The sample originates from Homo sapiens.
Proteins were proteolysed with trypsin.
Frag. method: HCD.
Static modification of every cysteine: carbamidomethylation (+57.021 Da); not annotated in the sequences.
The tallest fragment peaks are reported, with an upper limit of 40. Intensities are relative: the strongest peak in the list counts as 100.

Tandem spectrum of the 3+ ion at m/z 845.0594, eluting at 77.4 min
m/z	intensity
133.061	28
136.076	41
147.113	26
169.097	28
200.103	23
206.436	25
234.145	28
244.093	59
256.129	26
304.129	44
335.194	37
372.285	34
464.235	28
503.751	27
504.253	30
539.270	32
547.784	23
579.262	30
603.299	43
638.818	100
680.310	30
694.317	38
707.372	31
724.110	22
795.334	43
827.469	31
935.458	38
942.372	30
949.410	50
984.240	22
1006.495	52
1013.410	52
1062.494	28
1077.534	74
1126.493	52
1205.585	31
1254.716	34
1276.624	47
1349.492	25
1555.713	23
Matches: {"DQLEAHIQAAQAMLAM(ox)DTDETSK": "near certain"}
PTMs: oxidation on M16
Calculated mass: 2532.1472 Da
Error: +3.6 ppm
Explained intensity: 70%
From protein: Laminin subunit alpha-5 (LAMA5, O15230)
Protein positions: 2605-2627
Species: Homo sapiens
Measured neutral mass: 2532.156 Da
Annotated peaks:
147.113	y1
234.145	y2
335.194	y3
464.235	y4
579.262	y5
680.310	y6
795.334	y7
942.372	y8
1013.410	y9
1126.493	y10
244.093	b2
694.317	b6
935.458	b8
1006.495	b9
503.751	b9²⁺
1077.534	b10
539.270	b10²⁺
1205.585	b11
603.299	b11²⁺
1276.624	b12
638.818	b12²⁺
949.410	y9-CH4SO
1062.494	y10-CH4SO
200.103	internal QA
504.253	b9²⁺ iso1